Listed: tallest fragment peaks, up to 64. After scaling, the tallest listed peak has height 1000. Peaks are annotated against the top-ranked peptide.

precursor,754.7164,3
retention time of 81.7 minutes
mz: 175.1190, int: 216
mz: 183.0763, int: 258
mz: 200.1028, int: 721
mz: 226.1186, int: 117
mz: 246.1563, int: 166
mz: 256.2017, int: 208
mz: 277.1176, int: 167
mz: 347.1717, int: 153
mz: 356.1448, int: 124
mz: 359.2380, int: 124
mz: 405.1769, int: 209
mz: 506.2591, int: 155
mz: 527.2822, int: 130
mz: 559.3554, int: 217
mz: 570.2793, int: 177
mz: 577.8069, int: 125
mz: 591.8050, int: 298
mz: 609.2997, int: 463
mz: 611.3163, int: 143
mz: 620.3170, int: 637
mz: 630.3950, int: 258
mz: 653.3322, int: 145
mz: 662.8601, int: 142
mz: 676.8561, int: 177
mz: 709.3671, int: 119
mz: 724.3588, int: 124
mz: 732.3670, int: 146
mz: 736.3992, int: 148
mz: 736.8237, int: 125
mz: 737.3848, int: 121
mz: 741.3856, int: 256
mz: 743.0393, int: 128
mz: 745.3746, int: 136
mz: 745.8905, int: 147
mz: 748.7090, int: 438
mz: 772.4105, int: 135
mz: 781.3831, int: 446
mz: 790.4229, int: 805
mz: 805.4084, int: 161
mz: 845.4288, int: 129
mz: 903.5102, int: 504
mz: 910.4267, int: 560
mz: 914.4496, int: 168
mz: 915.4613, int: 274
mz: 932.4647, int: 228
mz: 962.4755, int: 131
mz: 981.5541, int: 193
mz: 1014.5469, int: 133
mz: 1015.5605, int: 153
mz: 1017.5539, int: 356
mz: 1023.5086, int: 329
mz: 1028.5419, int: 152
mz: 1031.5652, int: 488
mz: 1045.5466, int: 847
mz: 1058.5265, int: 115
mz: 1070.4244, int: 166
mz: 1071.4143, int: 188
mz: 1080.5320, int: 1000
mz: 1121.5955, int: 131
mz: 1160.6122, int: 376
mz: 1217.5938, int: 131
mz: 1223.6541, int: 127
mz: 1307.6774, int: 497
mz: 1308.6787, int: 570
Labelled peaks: 506.2591 (y6), 653.3322 (y7), 724.3588 (y8), 781.3831 (y9), 910.4267 (y10), 1023.5086 (y11), 1080.5320 (y12), 1217.5938 (y13), 609.2997 (y13++), 709.3671 (y15++), 845.4288 (b6), 932.4647 (b7), 1045.5466 (b8), 591.8050 (b9++), 620.3170 (b10++), 676.8561 (b11++), 741.3856 (b12++), 805.4084 (b14++), 1058.5265 (b20++), 914.4496 (b7-H2O), 611.3163 (b10-H2O++), 732.3670 (b12-H2O++), 1017.5539 (a8), 748.7090 (precursor-H2O+++), 405.1769 (EGAF internal)
Proposed sequence: (+42.01)-WRYPSLSLHGIEGAFSGSGAK
Certainty: 0.60

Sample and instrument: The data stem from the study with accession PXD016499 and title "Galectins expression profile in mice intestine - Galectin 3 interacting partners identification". The sample analysed here came from Mus musculus. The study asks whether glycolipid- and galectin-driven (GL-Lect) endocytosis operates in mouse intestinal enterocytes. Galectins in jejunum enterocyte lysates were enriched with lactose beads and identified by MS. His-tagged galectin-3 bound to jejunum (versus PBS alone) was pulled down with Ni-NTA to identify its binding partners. Sample conditions: strain: C57BL/6; material: jejunum enterocytes. Digestion was done with trypsin. Fragmentation: HCD.